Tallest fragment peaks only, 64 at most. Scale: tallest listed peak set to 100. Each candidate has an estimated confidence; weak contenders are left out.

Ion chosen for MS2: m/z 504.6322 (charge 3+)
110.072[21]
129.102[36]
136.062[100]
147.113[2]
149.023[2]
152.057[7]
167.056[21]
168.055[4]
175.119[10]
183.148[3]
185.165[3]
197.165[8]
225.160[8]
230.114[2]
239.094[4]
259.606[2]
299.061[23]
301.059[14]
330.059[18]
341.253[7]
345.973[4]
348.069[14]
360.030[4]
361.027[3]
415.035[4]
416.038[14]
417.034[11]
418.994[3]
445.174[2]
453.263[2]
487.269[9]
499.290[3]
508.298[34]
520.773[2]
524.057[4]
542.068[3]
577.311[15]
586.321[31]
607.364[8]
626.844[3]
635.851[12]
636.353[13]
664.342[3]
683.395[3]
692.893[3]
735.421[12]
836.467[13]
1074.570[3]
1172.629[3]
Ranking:
1. KLVPTHTQVPVHR, very high, 99%
Chemical formula: C68H114N22O17 | Protein: Sorting nexin-18 (SNX18, Q96RF0) | Protein positions: 299-311 | Order not fixed by the main ion series: K1-L2, P10-H12
Fragment matches:
110.072[21] immonium H
129.102[36] n/a
136.062[100] n/a
147.113[2] n/a
149.023[2] n/a
152.057[7] n/a
167.056[21] n/a
168.055[4] n/a
175.119[10] y1
183.148[3] n/a
185.165[3] n/a
197.165[8] n/a
225.160[8] b2-17
230.114[2] n/a
239.094[4] n/a
259.606[2] n/a
299.061[23] n/a
301.059[14] n/a
330.059[18] n/a
341.253[7] b3
345.973[4] n/a
348.069[14] n/a
360.030[4] n/a
361.027[3] n/a
415.035[4] n/a
416.038[14] n/a
417.034[11] n/a
418.994[3] n/a
445.174[2] n/a
453.263[2] b8^2+
487.269[9] y8^2+
499.290[3] n/a
508.298[34] y4
520.773[2] n/a
524.057[4] n/a
542.068[3] n/a
577.311[15] y10-18^2+
586.321[31] y10^2+
607.364[8] y5
626.844[3] y11-18^2+
635.851[12] y11^2+
636.353[13] y11^2+ 13C
664.342[3] internal PTHTQV
683.395[3] y12-18^2+
692.893[3] n/a
735.421[12] y6
836.467[13] y7
1074.570[3] y9
1172.629[3] n/a

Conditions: Taxon: Homo sapiens. Conditions of this sample: run type: fraction series; strain: Hep3B; material: cells; health: hepatocellular carcinoma; method: Q Exactive, data-dependent LC-MS/MS; fraction: fraction 9. Precursors were fragmented using HCD.